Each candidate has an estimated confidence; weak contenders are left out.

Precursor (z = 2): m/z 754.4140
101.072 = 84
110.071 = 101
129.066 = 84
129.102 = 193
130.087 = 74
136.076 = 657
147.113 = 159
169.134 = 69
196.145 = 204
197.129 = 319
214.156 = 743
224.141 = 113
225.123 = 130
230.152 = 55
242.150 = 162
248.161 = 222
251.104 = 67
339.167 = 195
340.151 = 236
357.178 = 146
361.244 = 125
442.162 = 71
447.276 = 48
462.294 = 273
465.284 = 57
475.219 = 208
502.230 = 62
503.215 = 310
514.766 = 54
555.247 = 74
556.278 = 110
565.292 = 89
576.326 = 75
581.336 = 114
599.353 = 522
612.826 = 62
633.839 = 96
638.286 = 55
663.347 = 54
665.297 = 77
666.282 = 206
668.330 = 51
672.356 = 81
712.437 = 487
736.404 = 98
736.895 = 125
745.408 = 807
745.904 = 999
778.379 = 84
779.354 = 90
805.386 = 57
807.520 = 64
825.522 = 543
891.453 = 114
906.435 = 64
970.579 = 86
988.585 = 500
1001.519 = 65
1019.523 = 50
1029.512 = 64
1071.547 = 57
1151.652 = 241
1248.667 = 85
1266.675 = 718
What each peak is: 147.113 [y1] | 248.161 [y2] | 361.244 [y3] | 462.294 [y4] | 599.353 [y5] | 712.437 [y6] | 825.522 [y7] | 988.585 [y8] | 1151.652 [y9] | 576.326 [y9^2] | 1266.675 [y10] | 633.839 [y10^2] | 242.150 [b2] | 357.178 [b3] | 129.102 [y1-18] | 130.087 [y1-17] | 230.152 [y2-18] | 581.336 [y5-18] | 970.579 [y8-18] | 1248.667 [y10-18] | 224.141 [b2-18] | 225.123 [b2-17] | 339.167 [b3-18] | 340.151 [b3-17] | 502.230 [b4-18] | 503.215 [b4-17] | 665.297 [b5-18] | 666.282 [b5-17] | 778.379 [b6-18] | 1029.512 [b8-17] | 514.766 [b8-18^2] | 565.292 [b9-18^2] | 672.356 [b11-18^2] | 101.072 [a1] | 214.156 [a2] | 745.408 [p-18^2] | 745.904 [p-17^2] | 442.162 [internal DYY] | 465.284 [internal LLHT] | 555.247 [internal IDYY] | 110.071 [imm. H] | 136.076 [imm. Y]
Top candidate: QIDYYLLHTLTK
Assignment confidence: 0.99
Precursor error: +3.5 ppm
Share of listed intensity explained: 83%
Cleavages seen: 10 of 11
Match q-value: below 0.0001
Protein: 4Fe-4S ferredoxin-type domain-containing protein (MMP0808, Q6LZ21)
Location: 110-121
Precursor neutral mass: 1506.813 Da
Stretches of unproven order: Q1-I2

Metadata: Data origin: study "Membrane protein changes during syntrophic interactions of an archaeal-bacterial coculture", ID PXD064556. The study covers Nitratidesulfovibrio vulgaris str. Hildenborough and Methanococcus maripaludis S2. Experimental condition: treatment: monoculture; material: whole cells; medium: CCMA medium, anaerobic, 37 °C; time: stationary phase. The protein sample was treated with trypsin for digestion. Instrument: Orbitrap Exploris 480 (fragmentation by HCD).